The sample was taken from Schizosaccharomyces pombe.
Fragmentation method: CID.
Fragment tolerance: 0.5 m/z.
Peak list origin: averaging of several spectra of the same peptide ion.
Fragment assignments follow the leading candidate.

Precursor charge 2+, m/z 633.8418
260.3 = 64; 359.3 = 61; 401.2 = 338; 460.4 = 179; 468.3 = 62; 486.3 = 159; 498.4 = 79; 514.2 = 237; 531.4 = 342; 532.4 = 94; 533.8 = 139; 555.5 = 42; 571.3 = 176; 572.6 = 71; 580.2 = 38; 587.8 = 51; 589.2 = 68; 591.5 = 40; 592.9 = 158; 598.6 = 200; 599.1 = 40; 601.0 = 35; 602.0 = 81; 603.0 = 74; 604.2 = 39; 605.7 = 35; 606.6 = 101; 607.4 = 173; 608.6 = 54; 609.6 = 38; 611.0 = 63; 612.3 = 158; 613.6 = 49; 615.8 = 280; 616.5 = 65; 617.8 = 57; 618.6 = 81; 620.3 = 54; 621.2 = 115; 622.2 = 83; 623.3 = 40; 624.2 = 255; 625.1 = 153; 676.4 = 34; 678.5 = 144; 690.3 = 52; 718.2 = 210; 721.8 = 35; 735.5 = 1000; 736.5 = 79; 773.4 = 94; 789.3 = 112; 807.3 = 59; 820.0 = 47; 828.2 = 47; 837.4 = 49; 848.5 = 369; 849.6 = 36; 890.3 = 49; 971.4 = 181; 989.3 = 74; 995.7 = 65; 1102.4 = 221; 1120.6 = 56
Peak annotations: 260.3 (y2 +IK), 359.3 (y3 +V), 460.4 (y4 +T), 531.4 (y5 +A), 678.5 (y6 +F), 735.5 (y7 +G), 848.5 (y8 +I), 995.7 (y9 +M[Oxidation]), 498.4 (y9^2+), 533.8 (y10^2+ +A), 589.2 (b6), 807.3 (b8 +FA), 1120.6 (b11 +TVI), 401.2 (b4-18), 514.2 (b5-18), 571.3 (b6-18), 849.6 (y8 isotope)
Potential peptides: {"EAAM[Oxidation]IGFATVIK": "99%"}
Elemental formula: C57H95N13O17S | Bond coverage: 10 of 11 | Protein match: mRNA export factor elf1 (elf1, O14134) | Location: 74-85 | Residues the ladder does not order: E1-A2